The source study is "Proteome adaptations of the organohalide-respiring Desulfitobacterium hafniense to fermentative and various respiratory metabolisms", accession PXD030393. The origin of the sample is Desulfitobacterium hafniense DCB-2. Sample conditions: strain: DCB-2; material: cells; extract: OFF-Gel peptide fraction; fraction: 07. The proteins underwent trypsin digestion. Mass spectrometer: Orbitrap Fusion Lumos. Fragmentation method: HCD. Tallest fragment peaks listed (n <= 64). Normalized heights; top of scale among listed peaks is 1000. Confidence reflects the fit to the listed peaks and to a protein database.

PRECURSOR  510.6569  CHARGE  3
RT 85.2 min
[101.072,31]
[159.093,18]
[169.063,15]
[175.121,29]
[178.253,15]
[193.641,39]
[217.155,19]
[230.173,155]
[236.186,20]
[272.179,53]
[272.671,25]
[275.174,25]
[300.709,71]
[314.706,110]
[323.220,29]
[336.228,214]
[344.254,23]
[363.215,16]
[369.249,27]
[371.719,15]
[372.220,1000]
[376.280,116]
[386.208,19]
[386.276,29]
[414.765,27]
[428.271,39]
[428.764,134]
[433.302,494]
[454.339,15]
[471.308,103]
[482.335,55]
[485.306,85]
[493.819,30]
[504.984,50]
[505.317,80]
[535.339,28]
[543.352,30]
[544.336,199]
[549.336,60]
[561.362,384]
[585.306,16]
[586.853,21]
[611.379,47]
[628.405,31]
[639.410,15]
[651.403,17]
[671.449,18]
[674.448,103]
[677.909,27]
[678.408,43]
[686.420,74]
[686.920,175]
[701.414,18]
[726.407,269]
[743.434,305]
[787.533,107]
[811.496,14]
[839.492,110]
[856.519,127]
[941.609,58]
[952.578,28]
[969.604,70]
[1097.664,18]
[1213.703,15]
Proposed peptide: (+229.16)-RIEDLLQGK(+229.16)
Probability correct: 0.99
Modified residues: a TMT 6/10/11-plex tag on the N-terminus and a TMT 6/10/11-plex tag on K9 | Molecular formula: C62[13C]8H122N16[15N]2O19 | Share of listed intensity explained: 78% | Source protein: Metalloenzyme domain protein (Dhaf_0228, B8G0M7) | Taxon: Desulfitobacterium hafniense | Precursor neutral mass: 1528.949 Da
Peak identities:
101.072  Q immonium
193.641  b1++
217.155  y2++
230.173  intact tag
272.671  y3-NH3++
314.706  b3++
363.215  b4-H2O++
372.220  b4++
376.280  y1
386.276  b1
428.764  b5++
433.302  y2
482.335  b2-NH3
485.306  b6++
504.984  p-NH3+++
505.317  p-NH3+++ isotope
543.352  y3-H2O
544.336  y3-NH3
549.336  b7++
561.362  y3
611.379  b3-NH3
628.405  b3
674.448  y4
726.407  b4-NH3
743.434  b4
787.533  y5
839.492  b5-NH3
856.519  b5
941.609  a6
952.578  b6-NH3
969.604  b6
1097.664  b7